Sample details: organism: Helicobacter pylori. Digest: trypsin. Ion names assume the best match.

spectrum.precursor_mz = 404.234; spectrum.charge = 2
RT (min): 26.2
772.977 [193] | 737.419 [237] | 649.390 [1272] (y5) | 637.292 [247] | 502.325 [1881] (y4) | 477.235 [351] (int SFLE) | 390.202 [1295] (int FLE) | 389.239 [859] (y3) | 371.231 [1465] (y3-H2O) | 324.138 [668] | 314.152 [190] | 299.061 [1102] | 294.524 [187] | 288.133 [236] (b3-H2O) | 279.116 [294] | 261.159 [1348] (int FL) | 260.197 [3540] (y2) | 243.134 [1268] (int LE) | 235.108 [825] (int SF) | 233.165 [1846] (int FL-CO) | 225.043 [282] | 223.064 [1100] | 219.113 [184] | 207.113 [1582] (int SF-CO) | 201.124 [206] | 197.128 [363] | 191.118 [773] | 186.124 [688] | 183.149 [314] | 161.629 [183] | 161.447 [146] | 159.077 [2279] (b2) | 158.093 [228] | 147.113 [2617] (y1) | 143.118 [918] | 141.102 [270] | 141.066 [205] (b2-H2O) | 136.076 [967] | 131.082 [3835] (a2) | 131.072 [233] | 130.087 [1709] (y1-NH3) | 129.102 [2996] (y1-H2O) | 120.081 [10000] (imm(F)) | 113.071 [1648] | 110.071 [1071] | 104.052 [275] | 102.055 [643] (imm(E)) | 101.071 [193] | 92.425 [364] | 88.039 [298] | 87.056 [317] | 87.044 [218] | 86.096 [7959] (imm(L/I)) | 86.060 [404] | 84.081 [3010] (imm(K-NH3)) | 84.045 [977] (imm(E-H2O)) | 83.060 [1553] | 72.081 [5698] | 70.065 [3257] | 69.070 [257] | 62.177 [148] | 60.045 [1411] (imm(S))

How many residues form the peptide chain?
Its length is 7 residues.

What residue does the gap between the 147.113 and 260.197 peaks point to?
Between the peaks lies a gap of 113.084, matching leucine or isoleucine (L/I), for which the residue mass is 113.084.

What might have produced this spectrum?
ASFLEIK [very high]

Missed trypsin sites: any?
None were missed.

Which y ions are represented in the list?
y1, y2, y3, y4 and y5.

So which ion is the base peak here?
Peak at m/z 120.081, assigned imm(F): the immonium ion of phenylalanine.

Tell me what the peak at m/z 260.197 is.
For m/z 260.197, the assignment is y2: the last 2 residues (IK), charge 1+.